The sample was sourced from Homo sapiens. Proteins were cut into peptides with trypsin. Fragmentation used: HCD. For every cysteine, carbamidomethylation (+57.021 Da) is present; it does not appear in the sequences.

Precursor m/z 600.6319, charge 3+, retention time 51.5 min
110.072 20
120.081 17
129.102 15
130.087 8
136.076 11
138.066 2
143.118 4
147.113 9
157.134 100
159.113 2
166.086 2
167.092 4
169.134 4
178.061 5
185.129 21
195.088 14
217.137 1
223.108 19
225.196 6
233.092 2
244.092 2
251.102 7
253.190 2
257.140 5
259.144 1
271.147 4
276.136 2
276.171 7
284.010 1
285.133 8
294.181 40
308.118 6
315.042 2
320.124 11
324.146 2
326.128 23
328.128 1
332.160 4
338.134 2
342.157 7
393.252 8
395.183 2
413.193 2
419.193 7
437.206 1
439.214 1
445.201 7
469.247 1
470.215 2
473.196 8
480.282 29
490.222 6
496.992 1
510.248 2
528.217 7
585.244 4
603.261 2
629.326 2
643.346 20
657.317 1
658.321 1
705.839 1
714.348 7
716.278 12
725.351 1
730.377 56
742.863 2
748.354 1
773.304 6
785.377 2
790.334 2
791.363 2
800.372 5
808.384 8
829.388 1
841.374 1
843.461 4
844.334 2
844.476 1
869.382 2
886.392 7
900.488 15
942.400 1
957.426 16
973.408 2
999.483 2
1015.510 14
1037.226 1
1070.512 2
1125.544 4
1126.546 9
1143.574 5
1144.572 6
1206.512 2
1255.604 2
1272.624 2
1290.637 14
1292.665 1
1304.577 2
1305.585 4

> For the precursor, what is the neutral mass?
Result 1798.874 Da; calc: (m/z − 1.00728) × 3.

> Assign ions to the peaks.
- imm(H), 110.072
- imm(F), 120.081
- y1-H2O, 129.102
- y1-NH3, 130.087
- imm(Y), 136.076
- y1, 147.113
- a2, 157.134
- GH-CO internal, 167.092
- b2, 185.129
- GH internal, 195.088
- SY-CO internal, 223.108
- SY-H2O internal, 233.092
- QD internal, 244.092
- SY internal, 251.102
- HF-CO internal, 257.140
- FQ internal, 276.136
- y2-H2O, 276.171
- HF internal, 285.133
- y2, 294.181
- SYS-H2O internal, 320.124
- MGH internal, 326.128
- SYS internal, 338.134
- GHF internal, 342.157
- y3, 393.252
- HFQ internal, 413.193
- SYSV internal, 437.206
- LMGH internal, 439.214
- b9-H2O 2+, 470.215
- MGHF internal, 473.196
- y4, 480.282
- b5, 510.248
- HFQD internal, 528.217
- a6, 629.326
- y5, 643.346
- b6, 657.317
- y12-NH3 2+, 705.839
- y12 2+, 714.348
- y6, 730.377
- y13 2+, 742.863
- b7, 785.377
- y14 2+, 808.384
- y7, 843.461
- y8, 900.488
- b9, 957.426
- y9, 1015.510
- b10, 1070.512
- y10-NH3, 1126.546
- y10, 1143.574
- y10 isotope, 1144.572
- y11-H2O, 1272.624
- y11, 1290.637

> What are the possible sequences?
ALMGHFQDGLSYSVFK, probability 0.99

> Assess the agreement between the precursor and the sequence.
The calculated m/z is 600.6310, so the error is +1.5 ppm.

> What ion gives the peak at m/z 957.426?
The signal at m/z 957.426 corresponds to b9, namely the first 9 residues (ALMGHFQDG), charge 1+.

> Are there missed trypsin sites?
No, none.